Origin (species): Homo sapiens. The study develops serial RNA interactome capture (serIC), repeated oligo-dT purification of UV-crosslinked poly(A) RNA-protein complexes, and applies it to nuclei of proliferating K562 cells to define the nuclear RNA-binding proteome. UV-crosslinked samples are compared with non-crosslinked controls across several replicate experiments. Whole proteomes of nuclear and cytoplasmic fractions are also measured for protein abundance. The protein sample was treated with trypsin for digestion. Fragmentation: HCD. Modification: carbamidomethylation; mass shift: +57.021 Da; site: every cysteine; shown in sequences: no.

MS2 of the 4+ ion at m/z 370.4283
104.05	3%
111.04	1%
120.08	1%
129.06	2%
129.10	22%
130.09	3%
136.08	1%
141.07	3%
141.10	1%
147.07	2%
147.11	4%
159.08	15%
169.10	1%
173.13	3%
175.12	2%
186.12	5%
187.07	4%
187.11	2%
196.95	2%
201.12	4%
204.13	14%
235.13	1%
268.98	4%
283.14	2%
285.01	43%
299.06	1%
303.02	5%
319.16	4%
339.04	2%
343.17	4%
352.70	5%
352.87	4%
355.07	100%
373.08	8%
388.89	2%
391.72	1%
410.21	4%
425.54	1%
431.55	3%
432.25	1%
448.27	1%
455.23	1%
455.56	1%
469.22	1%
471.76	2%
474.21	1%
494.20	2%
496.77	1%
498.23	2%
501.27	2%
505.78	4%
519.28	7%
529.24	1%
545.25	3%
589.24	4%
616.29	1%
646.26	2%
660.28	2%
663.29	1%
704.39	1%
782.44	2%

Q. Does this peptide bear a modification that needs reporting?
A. Yes. The peptide carries the following: deamidation on N7.

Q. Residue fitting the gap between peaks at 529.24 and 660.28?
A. The distance between the peaks is 131.04, which fits the residue mass of methionine (M), 131.04.

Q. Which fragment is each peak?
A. 104.05 (M immonium), 129.10 (y1-18), 130.09 (y1-17), 147.11 (y1), 159.08 (a2), 186.12 (y2-18), 187.07 (b2), 187.11 (y2-17), 204.13 (y2), 319.16 (y3), 343.17 (internal-ARD), 352.70 (y7^2), 410.21 (y8^2), 431.55 (y12^3), 432.25 (y4), 455.23 (y13^3), 455.56 (y13^3+i), 474.21 (internal-ARDM), 501.27 (y5-18), 519.28 (y5), 529.24 (b5), 660.28 (b6), 704.39 (y7)

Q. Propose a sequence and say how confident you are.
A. DAARDMN[Deamidated]GKSLDGK
Confidence: 0.99
Competing matches: none

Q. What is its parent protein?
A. RNA-binding motif protein, X chromosome (RBMX, P38159), residues 64 to 77 (other genes whose proteins hold it: 1).

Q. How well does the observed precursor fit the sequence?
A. Since the calculated m/z is 370.4281, the error works out to +0.7 ppm.